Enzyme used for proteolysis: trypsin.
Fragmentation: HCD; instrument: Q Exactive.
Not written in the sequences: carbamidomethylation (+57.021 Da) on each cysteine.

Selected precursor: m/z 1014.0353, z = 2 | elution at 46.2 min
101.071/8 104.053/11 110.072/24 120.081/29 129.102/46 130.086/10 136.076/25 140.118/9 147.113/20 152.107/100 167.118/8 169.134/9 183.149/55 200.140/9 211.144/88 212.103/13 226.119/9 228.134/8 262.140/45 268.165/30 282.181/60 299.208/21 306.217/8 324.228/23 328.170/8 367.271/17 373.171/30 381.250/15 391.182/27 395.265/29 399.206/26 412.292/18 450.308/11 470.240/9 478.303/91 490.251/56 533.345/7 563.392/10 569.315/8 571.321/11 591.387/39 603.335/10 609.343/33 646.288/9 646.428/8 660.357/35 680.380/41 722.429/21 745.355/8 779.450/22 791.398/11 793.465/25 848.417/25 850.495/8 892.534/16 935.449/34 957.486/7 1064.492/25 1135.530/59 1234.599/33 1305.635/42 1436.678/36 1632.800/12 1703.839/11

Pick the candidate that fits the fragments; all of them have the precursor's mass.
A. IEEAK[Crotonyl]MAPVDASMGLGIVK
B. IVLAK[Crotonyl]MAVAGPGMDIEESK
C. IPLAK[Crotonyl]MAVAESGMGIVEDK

Answer: C
Count the b and y ions that match: 2 for A, 2 for B and 24 for C.

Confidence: 99%
Ions assigned:
y1: 147.113
y2: 262.140
y3: 391.182
y4: 490.251
y5: 603.335
y6: 660.357
y7: 791.398
y8: 848.417
y9: 935.449
y10: 1064.492
y11: 1135.530
y12: 1234.599
y13: 1305.635
y14: 1436.678
y15: 1632.800
y16: 1703.839
y18++: 957.486
b2: 211.144
b3: 324.228
b4: 395.265
b5: 591.387
b6: 722.429
b7: 793.465
b8: 892.534
y1-H2O: 129.102
y1-NH3: 130.086
y3-H2O: 373.171
b3-H2O: 306.217
a2: 183.149
a4: 367.271
a5: 563.392
int(AK[Crotonyl]): 268.165
int(PLA): 282.181
int(K[Crotonyl]M): 328.170
int(LAK[Crotonyl]): 381.250
int(AK[Crotonyl]M): 399.206
int(AK[Crotonyl]MA): 470.240
int(PLAK[Crotonyl]): 478.303
int(PLAK[Crotonyl]M): 609.343
int(PLAK[Crotonyl]MA): 680.380
immonium M: 104.053